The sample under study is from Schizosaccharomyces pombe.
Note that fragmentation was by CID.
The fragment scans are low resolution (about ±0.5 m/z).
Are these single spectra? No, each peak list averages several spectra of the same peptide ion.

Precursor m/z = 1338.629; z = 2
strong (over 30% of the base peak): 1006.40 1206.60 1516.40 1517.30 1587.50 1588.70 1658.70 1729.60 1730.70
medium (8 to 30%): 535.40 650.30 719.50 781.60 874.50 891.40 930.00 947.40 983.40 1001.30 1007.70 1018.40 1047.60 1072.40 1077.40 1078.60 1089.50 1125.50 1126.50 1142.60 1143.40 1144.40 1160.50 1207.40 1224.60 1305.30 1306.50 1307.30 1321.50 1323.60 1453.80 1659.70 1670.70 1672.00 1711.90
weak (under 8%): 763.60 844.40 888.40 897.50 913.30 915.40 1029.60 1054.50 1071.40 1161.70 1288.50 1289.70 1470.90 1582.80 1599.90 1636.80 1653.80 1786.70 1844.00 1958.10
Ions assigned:
* 535.40 = y4
* 650.30 = y5
* 891.40 = y7
* 947.40 = b8
* 1001.30 = b9-NH3
* 1006.40 = y8
* 1018.40 = b9
* 1071.40 = b10-H2O
* 1072.40 = b10-NH3
* 1077.40 = y9
* 1078.60 = y9+i
* 1089.50 = b10
* 1142.60 = b11-H2O
* 1143.40 = b11-NH3
* 1144.40 = b11-NH3+i
* 1160.50 = b11
* 1161.70 = b11+i
* 1206.60 = y10
* 1207.40 = y10+i
* 1224.60 = y21²⁺
* 1306.50 = b12-NH3
* 1307.30 = b12-NH3+i
* 1323.60 = b12
* 1470.90 = b13
* 1516.40 = y12
* 1517.30 = y12+i
* 1582.80 = b14-NH3
* 1587.50 = y13
* 1588.70 = y13+i
* 1599.90 = b14
* 1653.80 = b15-NH3
* 1658.70 = y14
* 1659.70 = y14+i
* 1670.70 = b15
* 1729.60 = y15
* 1730.70 = y15+i
Proposed peptide: DITYLNNLAAAYFEADQLDDC[+57.0215]IK
Chance of being right: 0.99
Calculated monoisotopic mass: 2675.2425 Da | Order not fixed by the main ion series: D1-I2, T3-L8, Q17-L18, D20-K23